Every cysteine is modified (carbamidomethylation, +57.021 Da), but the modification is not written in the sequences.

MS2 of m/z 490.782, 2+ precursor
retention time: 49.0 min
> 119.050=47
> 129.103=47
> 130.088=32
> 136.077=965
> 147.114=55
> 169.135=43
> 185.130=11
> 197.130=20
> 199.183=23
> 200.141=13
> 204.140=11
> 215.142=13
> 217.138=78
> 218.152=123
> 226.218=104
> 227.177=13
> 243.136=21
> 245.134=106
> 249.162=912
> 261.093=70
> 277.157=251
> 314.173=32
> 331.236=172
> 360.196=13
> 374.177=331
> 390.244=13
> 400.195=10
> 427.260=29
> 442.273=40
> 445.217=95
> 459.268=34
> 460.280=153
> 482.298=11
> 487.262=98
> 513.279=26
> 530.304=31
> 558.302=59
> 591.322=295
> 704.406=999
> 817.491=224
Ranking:
1. YLLMELAK (0.99)
Modifications: none
Monoisotopic mass: 979.5412 Da
Bond coverage: 7 of 7
From protein: Monoglyceride lipase (MGLL, Q99685)
Protein positions: 248-255
Measured neutral mass: 979.549 Da
Residues the ladder does not order: none
Peak identities:
147.114,y1
218.152,y2
331.236,y3
460.280,y4
591.322,y5
704.406,y6
817.491,y7
277.157,b2
390.244,b3
129.103,y1-H2O
130.088,y1-NH3
200.141,y2-H2O
442.273,y4-H2O
249.162,a2
185.130,int. LA
199.183,int. LL-CO
215.142,int. EL-CO
217.138,int. LM-CO
227.177,int. LL
243.136,int. EL
245.134,int. LM
261.093,int. ME
314.173,int. ELA
374.177,int. LME
445.217,int. MELA
487.262,int. LLME
136.077,imm(Y)

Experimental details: The sample analysed here came from Homo sapiens. Frag. method: HCD.